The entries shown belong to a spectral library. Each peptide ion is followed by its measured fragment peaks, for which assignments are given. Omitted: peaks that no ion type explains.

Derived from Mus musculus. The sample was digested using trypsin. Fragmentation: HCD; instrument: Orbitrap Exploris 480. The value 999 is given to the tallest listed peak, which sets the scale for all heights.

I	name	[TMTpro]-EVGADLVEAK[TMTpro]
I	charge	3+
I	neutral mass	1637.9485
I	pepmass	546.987
m/z,Relative intensity,label
229.117,55,int(DL)
244.092,45,int(GAD)
305.213,65,whole tag
434.255,167,b1
451.317,318,y1
522.354,237,y2
533.323,116,b2
590.344,117,b3
651.397,248,y3
661.381,81,b4
776.407,999,b5
889.491,236,b6
$$$$
Confidence: 99%

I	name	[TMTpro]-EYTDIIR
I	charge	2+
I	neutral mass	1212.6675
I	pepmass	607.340
m/z,Relative intensity,label
136.075,67,Imm-Y
158.092,66,y1-NH3
175.118,680,y1
271.175,129,y2-NH3
288.202,108,y2
305.213,106,whole tag
380.143,77,int(YTD)
401.285,787,y3
406.260,145,a1
434.254,220,b1
516.311,106,y4
597.317,106,b2
780.421,297,y6
813.390,999,b4
926.475,193,b5
$$$$
Confidence: 99%